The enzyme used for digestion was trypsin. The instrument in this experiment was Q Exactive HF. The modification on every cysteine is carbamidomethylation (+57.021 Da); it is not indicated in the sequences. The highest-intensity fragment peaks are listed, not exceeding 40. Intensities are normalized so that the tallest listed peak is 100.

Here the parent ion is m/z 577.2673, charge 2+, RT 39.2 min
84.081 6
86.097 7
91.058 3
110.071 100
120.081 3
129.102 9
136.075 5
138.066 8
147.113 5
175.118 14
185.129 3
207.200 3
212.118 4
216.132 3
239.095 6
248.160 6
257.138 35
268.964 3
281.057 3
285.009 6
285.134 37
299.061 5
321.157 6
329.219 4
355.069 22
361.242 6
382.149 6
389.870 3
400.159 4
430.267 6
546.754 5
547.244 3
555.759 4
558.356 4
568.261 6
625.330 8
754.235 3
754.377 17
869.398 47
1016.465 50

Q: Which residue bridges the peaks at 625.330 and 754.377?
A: The spacing comes out at 129.047. That corresponds to glutamate (E), residue mass 129.043.

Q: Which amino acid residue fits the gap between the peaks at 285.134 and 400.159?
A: The gap comes to 115.025. The residue that fits is aspartate (D), residue mass 115.027.

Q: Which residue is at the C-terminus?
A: Arginine (R).

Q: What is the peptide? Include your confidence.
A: HFDESTVYR
Match confidence: 0.99

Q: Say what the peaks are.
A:
| m/z | ion |
|---|---|
| 110.071 | imm H |
| 120.081 | imm F |
| 136.075 | imm Y |
| 175.118 | y1 |
| 257.138 | a2 |
| 285.134 | b2 |
| 321.157 | y2-NH3 |
| 382.149 | b3-H2O |
| 400.159 | b3 |
| 568.261 | precursor-H2O++ |
| 625.330 | y5 |
| 754.377 | y6 |
| 869.398 | y7 |
| 1016.465 | y8 |

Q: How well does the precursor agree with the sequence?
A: theoretical_mz=577.2673; error=+0.1 ppm.

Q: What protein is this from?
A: Glutamyl-tRNA(Gln) amidotransferase subunit A (gatA, A0ABM5LTF3), residues 459 to 467.